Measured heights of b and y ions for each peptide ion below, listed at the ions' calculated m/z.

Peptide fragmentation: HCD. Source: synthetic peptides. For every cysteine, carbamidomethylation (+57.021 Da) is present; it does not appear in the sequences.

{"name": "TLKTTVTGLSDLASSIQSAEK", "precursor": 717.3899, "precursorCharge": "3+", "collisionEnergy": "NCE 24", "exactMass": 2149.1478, "ions": [
  {"mz": 849.431, "intensity": 100, "ion": "y8"},
  {"mz": 920.468, "intensity": 75, "ion": "y9"},
  {"mz": 762.399, "intensity": 35, "ion": "y7"},
  {"mz": 559.309, "intensity": 34, "ion": "b11^2+"},
  {"mz": 675.367, "intensity": 25, "ion": "y6"},
  {"mz": 1117.610, "intensity": 25, "ion": "b11"},
  {"mz": 562.283, "intensity": 20, "ion": "y5"},
  {"mz": 434.225, "intensity": 19, "ion": "y4"},
  {"mz": 615.851, "intensity": 17, "ion": "b12^2+"},
  {"mz": 802.467, "intensity": 14, "ion": "b8"},
  {"mz": 651.369, "intensity": 13, "ion": "b13^2+"},
  {"mz": 915.551, "intensity": 10, "ion": "b9"},
  {"mz": 644.398, "intensity": 10, "ion": "b6"},
  {"mz": 458.279, "intensity": 10, "ion": "b9^2+"},
  {"mz": 1033.552, "intensity": 9, "ion": "y10"},
  {"mz": 1148.579, "intensity": 9, "ion": "y11"},
  {"mz": 444.282, "intensity": 9, "ion": "b4"},
  {"mz": 215.139, "intensity": 8, "ion": "b2"},
  {"mz": 1235.611, "intensity": 8, "ion": "y12"},
  {"mz": 501.795, "intensity": 7, "ion": "b10^2+"},
  {"mz": 745.445, "intensity": 6, "ion": "b7"},
  {"mz": 147.113, "intensity": 6, "ion": "y1"},
  {"mz": 276.155, "intensity": 6, "ion": "y2"},
  {"mz": 347.193, "intensity": 5, "ion": "y3"},
  {"mz": 694.885, "intensity": 4, "ion": "b14^2+"},
  {"mz": 401.737, "intensity": 4, "ion": "b8^2+"},
  {"mz": 517.280, "intensity": 4, "ion": "y10^2+"},
  {"mz": 1002.583, "intensity": 3, "ion": "b10"},
  {"mz": 1230.694, "intensity": 3, "ion": "b12"},
  {"mz": 343.234, "intensity": 3, "ion": "b3"},
  {"mz": 460.738, "intensity": 3, "ion": "y9^2+"},
  {"mz": 425.219, "intensity": 3, "ion": "y8^2+"},
  {"mz": 968.515, "intensity": 2, "ion": "y19^2+"},
  {"mz": 904.468, "intensity": 2, "ion": "y18^2+"},
  {"mz": 618.309, "intensity": 2, "ion": "y12^2+"},
  {"mz": 858.973, "intensity": 2, "ion": "b17^2+"},
  {"mz": 753.886, "intensity": 2, "ion": "y15^2+"},
  {"mz": 545.329, "intensity": 2, "ion": "b5"},
  {"mz": 1301.731, "intensity": 1, "ion": "b13"},
  {"mz": 738.401, "intensity": 1, "ion": "b15^2+"},
  {"mz": 938.007, "intensity": 1, "ion": "b19^2+"},
  {"mz": 794.943, "intensity": 1, "ion": "b16^2+"},
  {"mz": 574.793, "intensity": 1, "ion": "y11^2+"},
  {"mz": 674.851, "intensity": 1, "ion": "y13^2+"},
  {"mz": 338.187, "intensity": 1, "ion": "y6^2+"},
  {"mz": 1388.763, "intensity": 1, "ion": "b14"},
  {"mz": 1475.795, "intensity": 1, "ion": "b15"}
]}

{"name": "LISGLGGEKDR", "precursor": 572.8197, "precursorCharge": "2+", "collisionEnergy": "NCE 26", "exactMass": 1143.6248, "ions": [
  {"mz": 459.736, "intensity": 100, "ion": "y9^2+"},
  {"mz": 918.464, "intensity": 98, "ion": "y9"},
  {"mz": 661.326, "intensity": 43, "ion": "y6"},
  {"mz": 227.175, "intensity": 28, "ion": "b2"},
  {"mz": 516.278, "intensity": 23, "ion": "y10^2+"},
  {"mz": 831.432, "intensity": 15, "ion": "y8"},
  {"mz": 371.229, "intensity": 14, "ion": "b4"},
  {"mz": 175.119, "intensity": 12, "ion": "y1"},
  {"mz": 416.220, "intensity": 11, "ion": "y8^2+"},
  {"mz": 604.305, "intensity": 9, "ion": "y5"},
  {"mz": 970.520, "intensity": 8, "ion": "b10"},
  {"mz": 774.410, "intensity": 7, "ion": "y7"},
  {"mz": 314.207, "intensity": 6, "ion": "b3"},
  {"mz": 484.313, "intensity": 5, "ion": "b5"},
  {"mz": 418.241, "intensity": 4, "ion": "y3"},
  {"mz": 1031.548, "intensity": 2, "ion": "y10"},
  {"mz": 727.398, "intensity": 2, "ion": "b8"},
  {"mz": 387.709, "intensity": 2, "ion": "y7^2+"},
  {"mz": 331.167, "intensity": 2, "ion": "y6^2+"},
  {"mz": 290.146, "intensity": 2, "ion": "y2"},
  {"mz": 428.250, "intensity": 1, "ion": "b9^2+"},
  {"mz": 541.334, "intensity": 1, "ion": "b6"},
  {"mz": 547.283, "intensity": 1, "ion": "y4"}
]}

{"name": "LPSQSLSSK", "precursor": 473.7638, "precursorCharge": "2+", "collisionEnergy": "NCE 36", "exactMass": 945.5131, "ions": [
  {"mz": 736.384, "intensity": 100, "ion": "y7"},
  {"mz": 417.222, "intensity": 54, "ion": "y8^2+"},
  {"mz": 521.293, "intensity": 31, "ion": "y5"},
  {"mz": 833.436, "intensity": 31, "ion": "y8"},
  {"mz": 321.177, "intensity": 27, "ion": "y3"},
  {"mz": 649.352, "intensity": 19, "ion": "y6"},
  {"mz": 147.113, "intensity": 14, "ion": "y1"},
  {"mz": 234.145, "intensity": 13, "ion": "y2"},
  {"mz": 434.261, "intensity": 11, "ion": "y4"},
  {"mz": 211.144, "intensity": 8, "ion": "b2"},
  {"mz": 513.267, "intensity": 4, "ion": "b5"}
]}

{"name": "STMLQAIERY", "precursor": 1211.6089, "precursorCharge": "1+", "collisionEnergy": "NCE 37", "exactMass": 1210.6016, "ions": [
  {"mz": 320.127, "intensity": 100, "ion": "b3"},
  {"mz": 433.212, "intensity": 80, "ion": "b4"},
  {"mz": 338.182, "intensity": 72, "ion": "y2"},
  {"mz": 632.307, "intensity": 55, "ion": "b6"},
  {"mz": 189.087, "intensity": 31, "ion": "b2"},
  {"mz": 561.270, "intensity": 28, "ion": "b5"},
  {"mz": 1030.535, "intensity": 25, "ion": "b9"},
  {"mz": 467.225, "intensity": 19, "ion": "y3"},
  {"mz": 651.346, "intensity": 18, "ion": "y5"},
  {"mz": 580.309, "intensity": 15, "ion": "y4"},
  {"mz": 779.405, "intensity": 10, "ion": "y6"},
  {"mz": 182.081, "intensity": 8, "ion": "y1"},
  {"mz": 892.489, "intensity": 7, "ion": "y7"},
  {"mz": 1023.529, "intensity": 7, "ion": "y8"},
  {"mz": 874.434, "intensity": 6, "ion": "b8"}
]}

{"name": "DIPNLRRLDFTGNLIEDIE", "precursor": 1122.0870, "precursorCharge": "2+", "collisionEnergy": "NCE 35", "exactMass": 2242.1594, "ions": [
  {"mz": 992.018, "intensity": 100, "ion": "b17^2+"},
  {"mz": 1064.573, "intensity": 77, "ion": "y18^2+"},
  {"mz": 934.505, "intensity": 58, "ion": "b16^2+"},
  {"mz": 547.309, "intensity": 15, "ion": "b9^2+"},
  {"mz": 1093.611, "intensity": 13, "ion": "b9"},
  {"mz": 1008.031, "intensity": 12, "ion": "y17^2+"},
  {"mz": 756.900, "intensity": 9, "ion": "b13^2+"},
  {"mz": 229.118, "intensity": 7, "ion": "b2"},
  {"mz": 869.984, "intensity": 6, "ion": "b15^2+"},
  {"mz": 813.442, "intensity": 6, "ion": "b14^2+"},
  {"mz": 978.584, "intensity": 6, "ion": "b8"},
  {"mz": 959.505, "intensity": 5, "ion": "y16^2+"},
  {"mz": 148.060, "intensity": 5, "ion": "y1"},
  {"mz": 1048.560, "intensity": 4, "ion": "b18^2+"},
  {"mz": 261.145, "intensity": 3, "ion": "y2"},
  {"mz": 671.367, "intensity": 3, "ion": "b11^2+"},
  {"mz": 699.878, "intensity": 2, "ion": "b12^2+"},
  {"mz": 505.214, "intensity": 2, "ion": "y4"},
  {"mz": 326.171, "intensity": 2, "ion": "b3"}
]}

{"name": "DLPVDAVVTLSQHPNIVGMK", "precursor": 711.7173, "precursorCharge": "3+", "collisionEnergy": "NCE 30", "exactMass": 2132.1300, "ions": [
  {"mz": 854.956, "intensity": 100, "ion": "y16^2+"},
  {"mz": 712.390, "intensity": 70, "ion": "y13^2+"},
  {"mz": 953.017, "intensity": 67, "ion": "y18^2+"},
  {"mz": 758.423, "intensity": 29, "ion": "y7"},
  {"mz": 904.490, "intensity": 27, "ion": "y17^2+"},
  {"mz": 761.924, "intensity": 26, "ion": "y14^2+"},
  {"mz": 797.443, "intensity": 25, "ion": "y15^2+"},
  {"mz": 229.118, "intensity": 25, "ion": "b2"},
  {"mz": 662.856, "intensity": 22, "ion": "y12^2+"},
  {"mz": 895.482, "intensity": 20, "ion": "y8"},
  {"mz": 1110.572, "intensity": 10, "ion": "y10"},
  {"mz": 335.175, "intensity": 10, "ion": "y3"},
  {"mz": 147.113, "intensity": 9, "ion": "y1"},
  {"mz": 612.332, "intensity": 8, "ion": "y11^2+"},
  {"mz": 434.243, "intensity": 7, "ion": "y4"},
  {"mz": 1324.704, "intensity": 7, "ion": "y12"},
  {"mz": 326.171, "intensity": 7, "ion": "b3"},
  {"mz": 555.790, "intensity": 6, "ion": "y10^2+"},
  {"mz": 1223.656, "intensity": 4, "ion": "y11"},
  {"mz": 448.245, "intensity": 3, "ion": "y8^2+"},
  {"mz": 611.304, "intensity": 3, "ion": "b6"},
  {"mz": 1023.540, "intensity": 3, "ion": "y9"},
  {"mz": 1423.773, "intensity": 3, "ion": "y13"},
  {"mz": 736.891, "intensity": 2, "ion": "b14^2+"},
  {"mz": 710.372, "intensity": 2, "ion": "b7"},
  {"mz": 278.153, "intensity": 2, "ion": "y2"},
  {"mz": 512.274, "intensity": 1, "ion": "y9^2+"},
  {"mz": 425.239, "intensity": 1, "ion": "b4"},
  {"mz": 547.327, "intensity": 1, "ion": "y5"}
]}

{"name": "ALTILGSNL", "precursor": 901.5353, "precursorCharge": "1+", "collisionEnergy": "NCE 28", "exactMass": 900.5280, "ions": [
  {"mz": 399.260, "intensity": 100, "ion": "b4"},
  {"mz": 286.176, "intensity": 54, "ion": "b3"},
  {"mz": 503.282, "intensity": 48, "ion": "y5"},
  {"mz": 512.344, "intensity": 47, "ion": "b5"},
  {"mz": 616.366, "intensity": 13, "ion": "y6"},
  {"mz": 185.128, "intensity": 13, "ion": "b2"},
  {"mz": 770.441, "intensity": 12, "ion": "b8"},
  {"mz": 569.366, "intensity": 11, "ion": "b6"},
  {"mz": 390.198, "intensity": 10, "ion": "y4"},
  {"mz": 656.398, "intensity": 8, "ion": "b7"},
  {"mz": 246.145, "intensity": 7, "ion": "y2"},
  {"mz": 717.414, "intensity": 6, "ion": "y7"},
  {"mz": 333.177, "intensity": 6, "ion": "y3"},
  {"mz": 132.102, "intensity": 2, "ion": "y1"}
]}